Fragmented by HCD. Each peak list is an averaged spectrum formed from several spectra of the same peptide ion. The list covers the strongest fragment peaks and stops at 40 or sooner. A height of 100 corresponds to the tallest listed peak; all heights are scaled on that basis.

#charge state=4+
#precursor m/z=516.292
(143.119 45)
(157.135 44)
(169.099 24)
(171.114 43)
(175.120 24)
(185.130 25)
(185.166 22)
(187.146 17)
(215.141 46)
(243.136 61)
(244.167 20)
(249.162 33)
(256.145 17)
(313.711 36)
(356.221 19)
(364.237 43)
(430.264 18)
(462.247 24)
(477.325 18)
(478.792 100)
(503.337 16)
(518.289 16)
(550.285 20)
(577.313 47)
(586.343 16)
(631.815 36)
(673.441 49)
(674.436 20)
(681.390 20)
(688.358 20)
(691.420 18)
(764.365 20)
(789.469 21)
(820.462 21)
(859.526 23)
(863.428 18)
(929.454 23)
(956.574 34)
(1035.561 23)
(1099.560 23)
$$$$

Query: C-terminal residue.
R, arginine.

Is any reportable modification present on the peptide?
No modifications to list.

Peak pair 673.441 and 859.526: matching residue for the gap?
Gap 186.085: tryptophan (W), residue mass 186.079.

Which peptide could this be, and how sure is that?
LLHIVDEATNPWGIKVTR
Estimated confidence: firm, 99%
Alternatives: n/a

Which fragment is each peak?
{"478.792": "y8++", "673.441": "y6+", "364.237": "b3+", "956.574": "y8+", "175.120": "y1+", "859.526": "y7+", "820.462": "b7+", "674.436": "y6+ iso1", "691.420": "b6+", "477.325": "b4+", "430.264": "y7++", "503.337": "y4+", "586.343": "y10++"}

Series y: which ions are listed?
y1, y4, y6, y7, y8 and y10.

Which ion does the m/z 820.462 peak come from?
The ion observed at m/z 820.462 is b7+. It represents the first 7 residues (LLHIVDE), charge 1+.

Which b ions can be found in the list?
b3, b4, b6 and b7.

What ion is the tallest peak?
m/z 478.792 corresponds to y8++, i.e. the last 8 residues (PWGIKVTR), charge 2+.